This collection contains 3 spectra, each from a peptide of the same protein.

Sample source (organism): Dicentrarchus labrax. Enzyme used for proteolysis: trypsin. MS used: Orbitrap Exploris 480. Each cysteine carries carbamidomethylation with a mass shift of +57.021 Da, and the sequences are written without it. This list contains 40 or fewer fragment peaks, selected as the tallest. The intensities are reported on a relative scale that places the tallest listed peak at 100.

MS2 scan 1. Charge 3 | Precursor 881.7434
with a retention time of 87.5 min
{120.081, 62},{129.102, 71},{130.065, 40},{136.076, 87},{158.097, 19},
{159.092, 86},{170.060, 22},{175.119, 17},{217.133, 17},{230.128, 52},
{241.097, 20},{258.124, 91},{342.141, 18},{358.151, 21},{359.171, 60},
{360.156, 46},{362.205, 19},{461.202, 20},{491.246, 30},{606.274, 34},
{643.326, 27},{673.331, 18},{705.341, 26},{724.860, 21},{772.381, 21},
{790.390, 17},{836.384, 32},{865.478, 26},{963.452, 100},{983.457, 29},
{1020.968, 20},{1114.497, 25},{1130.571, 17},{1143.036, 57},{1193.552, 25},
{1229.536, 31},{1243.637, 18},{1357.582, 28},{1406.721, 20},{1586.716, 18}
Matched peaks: 362.205 is y3 +NTK | 491.246 is y4 +E | 606.274 is y5 +D | 705.341 is y6 +V | 836.384 is y7 +M | 983.457 is y8 +F | 1114.497 is y9 +M | 1229.536 is y10 +D | 1357.582 is y11 +Q | 1586.716 is y13 +TK | 963.452 is y16++ +PEL | 1020.968 is y17++ +D | 1143.036 is y19++ +PF | 1193.552 is y20++ +T | 258.124 is b2 +WA | 359.171 is b3 +T | 129.102 is y1-H2O | 230.128 is a2 | 360.156 is int(PFD) | 461.202 is int(TPFD) | 120.081 is F immonium | 159.092 is W immonium
Proposed sequence: WATPFDPELTKQDMFMVDENTK
Confidence: 0.99
Other possibilities: none in contention

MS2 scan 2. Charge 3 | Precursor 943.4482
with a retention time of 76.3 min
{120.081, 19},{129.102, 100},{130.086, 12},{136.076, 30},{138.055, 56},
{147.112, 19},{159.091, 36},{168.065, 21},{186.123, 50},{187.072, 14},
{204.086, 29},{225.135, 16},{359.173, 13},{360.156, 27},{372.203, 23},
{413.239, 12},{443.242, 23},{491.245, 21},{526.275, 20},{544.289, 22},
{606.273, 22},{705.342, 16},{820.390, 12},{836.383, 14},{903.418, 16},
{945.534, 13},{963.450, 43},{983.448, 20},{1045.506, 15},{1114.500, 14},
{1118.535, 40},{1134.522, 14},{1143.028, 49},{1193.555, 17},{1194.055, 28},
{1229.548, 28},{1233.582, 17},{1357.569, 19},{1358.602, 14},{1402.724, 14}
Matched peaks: 147.112 is y1 +K | 491.245 is y4 +ENT | 606.273 is y5 +D | 705.342 is y6 +V | 836.383 is y7 +M | 983.448 is y8 +F | 1114.500 is y9 +M | 1357.569 is y11 +QD | 963.450 is y16++ | 1143.028 is y19++ +PFD | 1193.555 is y20++ +T | 186.123 is b2 +GK | 372.203 is b3 +W | 443.242 is b4 +A | 544.289 is b5 +T | 129.102 is y1-H2O | 130.086 is y1-NH3 | 1134.522 is y19-NH3++ | 526.275 is b5-H2O | 359.173 is int(WAT) | 360.156 is int(PFD) | 120.081 is F immonium | 159.091 is W immonium | 1194.055 is y20++ iso1
Proposed sequence: GKWATPFDPELTKQDMFMVDENTK
Confidence: 0.99
Other possibilities: none in contention

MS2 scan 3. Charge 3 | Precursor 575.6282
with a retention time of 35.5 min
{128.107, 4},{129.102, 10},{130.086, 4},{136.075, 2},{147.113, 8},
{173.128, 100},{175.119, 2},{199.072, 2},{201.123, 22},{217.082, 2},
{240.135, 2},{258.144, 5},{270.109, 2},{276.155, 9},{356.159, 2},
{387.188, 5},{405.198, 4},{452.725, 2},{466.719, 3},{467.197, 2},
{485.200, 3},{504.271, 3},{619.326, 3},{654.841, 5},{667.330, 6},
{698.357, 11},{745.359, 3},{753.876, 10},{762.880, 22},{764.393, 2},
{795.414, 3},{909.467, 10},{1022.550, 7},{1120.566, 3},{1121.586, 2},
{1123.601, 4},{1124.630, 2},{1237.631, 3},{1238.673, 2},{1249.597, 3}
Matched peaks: 147.113 is y1 +K | 276.155 is y2 +E | 405.198 is y3 +E | 504.271 is y4 +V | 667.330 is y5 +Y | 909.467 is y7 +NK | 1022.550 is y8 +I | 1123.601 is y9 +T | 1237.631 is y10 +N | 619.326 is y10++ | 654.841 is y11++ +A | 698.357 is y12++ +S | 762.880 is y13++ +E | 201.123 is b2 +TV | 129.102 is y1-H2O | 130.086 is y1-NH3 | 258.144 is y2-H2O | 387.188 is y3-H2O | 753.876 is y13-H2O++ | 173.128 is a2 | 199.072 is int(ES-H2O) | 217.082 is int(ES) | 136.075 is Y immonium
Proposed sequence: TVESANTINKYVEEK
Confidence: 0.99
Other possibilities: none in contention

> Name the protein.
Thyroxine-binding globulin (LOC127375470, A0A8P4KNY5).

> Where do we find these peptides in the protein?
TVESANTINKYVEEK (172-186), GKWATPFDPELTKQDMFMVDENTK (214-237), WATPFDPELTKQDMFMVDENTK (216-237).

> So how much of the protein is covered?
Residue count: 39 covered of 415 total (9%).